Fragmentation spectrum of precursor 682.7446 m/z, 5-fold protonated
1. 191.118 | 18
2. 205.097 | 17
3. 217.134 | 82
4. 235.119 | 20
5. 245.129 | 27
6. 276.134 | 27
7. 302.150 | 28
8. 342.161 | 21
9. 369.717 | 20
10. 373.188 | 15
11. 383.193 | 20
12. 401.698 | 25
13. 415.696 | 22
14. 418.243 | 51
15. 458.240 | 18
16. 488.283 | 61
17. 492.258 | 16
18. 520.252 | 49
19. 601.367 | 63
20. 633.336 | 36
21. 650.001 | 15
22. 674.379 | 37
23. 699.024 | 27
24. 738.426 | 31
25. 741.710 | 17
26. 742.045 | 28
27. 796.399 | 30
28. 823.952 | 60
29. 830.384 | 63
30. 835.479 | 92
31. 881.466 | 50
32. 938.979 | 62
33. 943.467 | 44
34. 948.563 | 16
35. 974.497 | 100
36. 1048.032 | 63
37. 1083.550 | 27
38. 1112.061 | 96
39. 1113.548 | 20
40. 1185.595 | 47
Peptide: LPGIDHYFPFGAFADDALDRNELPHIALER (firm, 99%)
Modifications: none
Monoisotopic mass: 3408.6891 Da
Precursor error: -0.7 ppm
Explained intensity: 87%
Cleavages seen: 17 of 29
From protein: Hydrolase, haloacid dehalogenase-like family (CT1708, Q8KBS5)
Neutral mass: 3408.687 Da
Interpreted peaks: {"488.283": "y4", "601.367": "y5 +I", "738.426": "y6 +H", "369.717": "y6++", "835.479": "y7 +P", "418.243": "y7++", "948.563": "y8 +L", "674.379": "y11++ +RNE", "823.952": "y14++ +ALD", "881.466": "y15++ +D", "938.979": "y16++ +D", "974.497": "y17++ +A", "650.001": "y17+++", "1048.032": "y18++ +F", "699.024": "y18+++", "1083.550": "y19++ +A", "1112.061": "y20++ +G", "741.710": "y20+++", "1185.595": "y21++ +F", "633.336": "b6", "796.399": "b7 +Y", "943.467": "b8 +F", "205.097": "internal FG", "217.134": "internal FP-CO", "235.119": "internal PH", "245.129": "internal FP", "276.134": "internal FGA", "302.150": "internal PFG", "373.188": "internal PFGA", "383.193": "internal PGID", "520.252": "internal PGIDH", "742.045": "y20+++ iso1"}

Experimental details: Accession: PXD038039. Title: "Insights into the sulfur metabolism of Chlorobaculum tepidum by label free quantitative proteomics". Organism: Chlorobaculum tepidum TLS. Experimental condition: material: whole cell lysate; time: 40 hours post incubation. Proteolytic enzyme: trypsin. Fragmentation technique: HCD.